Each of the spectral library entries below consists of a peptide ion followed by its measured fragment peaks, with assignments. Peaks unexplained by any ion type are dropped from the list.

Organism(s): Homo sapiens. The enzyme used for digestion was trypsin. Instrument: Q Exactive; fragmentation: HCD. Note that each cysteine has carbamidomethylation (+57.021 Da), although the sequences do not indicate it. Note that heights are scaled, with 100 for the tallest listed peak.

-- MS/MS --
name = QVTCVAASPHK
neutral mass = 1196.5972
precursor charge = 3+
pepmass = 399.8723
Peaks
84.044,92 "Imm-Q-NH3";
84.081,33 "Imm-K-NH3";
101.071,39 "a_1";
110.071,31 "Imm-H";
129.102,18 "y_1-H2O";
133.043,23 "Imm-C(cam)";
147.112,19 "y_1";
200.138,25 "a_2";
210.123,14 "b_2-H2O";
228.133,16 "b_2";
266.160,33 "y_2-H2O";
284.169,62 "y_2";
311.170,26 "b_3-H2O";
312.154,14 "b_3-NH3";
381.222,100 "y_3";
393.186,15 "internal ASPH";
468.255,35 "y_4";
471.199,53 "b_4-H2O";
521.277,20 "y_5-H2O";
539.289,79 "y_5";
570.269,17 "b_5-H2O";
592.314,23 "y_6-H2O";
610.327,91 "y_6";
709.389,30 "y_7"
How sure: 0.99

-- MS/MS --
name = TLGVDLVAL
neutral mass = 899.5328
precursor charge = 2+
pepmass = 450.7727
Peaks
72.081,52 "Imm-V";
74.060,6 "a_1";
86.096,100 "Imm-L/I";
132.101,63 "y_1";
187.143,74 "a_2";
203.138,41 "y_2";
215.138,22 "b_2";
272.123,8 "internal GVD";
272.159,14 "b_3";
385.205,8 "internal LGVD";
468.245,7 "b_5-H2O";
486.252,6 "b_5";
581.325,10 "b_6-H2O";
599.333,6 "b_6"
How sure: 0.99

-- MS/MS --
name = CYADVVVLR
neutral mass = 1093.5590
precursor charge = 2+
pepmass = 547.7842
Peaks
86.096,36 "Imm-L/I";
133.042,26 "a_1";
136.075,20 "Imm-Y";
158.091,3 "y_1-NH3";
175.118,21 "y_1";
185.163,4 "internal VL-CO";
199.143,6 "internal VV";
213.158,3 "internal VL";
271.175,5 "y_2-NH3";
286.138,4 "internal ADV";
288.201,5 "y_2";
296.104,100 "a_2";
314.170,3 "internal DVV";
324.099,18 "b_2";
370.244,3 "y_3-NH3";
385.206,5 "internal ADVV";
387.269,11 "y_3";
395.136,12 "b_3";
486.337,21 "y_4";
510.161,4 "b_4";
538.781,4 "p-H2O++";
585.404,30 "y_5";
700.430,30 "y_6";
771.467,68 "y_7";
934.530,9 "y_8"
How sure: 0.99